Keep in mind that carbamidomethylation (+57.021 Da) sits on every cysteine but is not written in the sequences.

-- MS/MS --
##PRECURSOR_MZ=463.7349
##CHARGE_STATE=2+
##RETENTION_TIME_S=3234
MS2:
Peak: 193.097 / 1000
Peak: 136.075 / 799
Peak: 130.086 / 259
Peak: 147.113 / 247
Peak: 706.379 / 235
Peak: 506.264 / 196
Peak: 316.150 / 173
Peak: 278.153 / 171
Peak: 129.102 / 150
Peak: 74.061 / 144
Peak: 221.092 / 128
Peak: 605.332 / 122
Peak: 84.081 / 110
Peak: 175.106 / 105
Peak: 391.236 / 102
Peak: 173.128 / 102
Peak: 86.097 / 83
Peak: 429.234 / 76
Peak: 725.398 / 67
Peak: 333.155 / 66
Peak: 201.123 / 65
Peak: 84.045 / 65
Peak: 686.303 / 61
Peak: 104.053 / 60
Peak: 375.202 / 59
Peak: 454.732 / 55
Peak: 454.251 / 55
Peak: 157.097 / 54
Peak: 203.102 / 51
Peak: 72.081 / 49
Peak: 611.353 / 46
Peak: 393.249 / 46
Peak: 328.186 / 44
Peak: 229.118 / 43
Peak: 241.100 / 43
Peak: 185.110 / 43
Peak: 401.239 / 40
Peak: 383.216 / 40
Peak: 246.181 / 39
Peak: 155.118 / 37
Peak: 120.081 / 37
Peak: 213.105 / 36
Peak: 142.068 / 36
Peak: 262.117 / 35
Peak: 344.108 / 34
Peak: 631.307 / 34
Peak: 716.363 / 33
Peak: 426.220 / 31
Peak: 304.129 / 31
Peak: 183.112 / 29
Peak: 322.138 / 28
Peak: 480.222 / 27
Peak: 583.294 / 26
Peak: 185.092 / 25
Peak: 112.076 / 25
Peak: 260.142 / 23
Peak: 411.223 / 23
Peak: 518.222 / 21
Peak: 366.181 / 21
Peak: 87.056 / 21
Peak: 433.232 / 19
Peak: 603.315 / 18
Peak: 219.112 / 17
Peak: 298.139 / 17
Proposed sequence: GYTVDLMK
Est. probability: 99%
Modifications: none
Elemental formula: C41H67N9O13S
Theoretical neutral mass: 925.4579 Da
Precursor mass error: -2.9 ppm
Intensity explained: 77%
Bonds covered: 6 of 7
Protein: Peptidyl-dipeptidase Dcp (dcp, D8DSV3)
Position in protein: 656-663
Protein's organism: Segatella baroniae
Order not fixed by the main ion series: G1-Y2
Annotation:
  72.081 imm V
  74.061 imm T
  84.081 imm K-NH3
  86.097 imm L/I
  104.053 imm M
  129.102 y1-H2O
  130.086 y1-NH3
  136.075 imm Y
  147.113 y1
  173.128 internal TV-CO
  183.112 internal TV-H2O
  193.097 a2
  201.123 internal TV
  221.092 b2
  229.118 internal DL
  260.142 y2-H2O
  278.153 y2
  298.139 internal TVD-H2O
  304.129 b3-H2O
  316.150 internal TVD
  322.138 b3
  328.186 internal VDL
  391.236 y3
  426.220 y7-H2O++
  429.234 internal TVDL
  454.732 parent-H2O++
  506.264 y4
  518.222 b5-H2O
  605.332 y5
  631.307 b6-H2O
  706.379 y6

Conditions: Derived from Segatella baroniae B14. Recorded for this sample: strain: B14; material: cells; medium: M2-B. Proteolysis was carried out with trypsin. These are HCD spectra acquired on Q Exactive HF.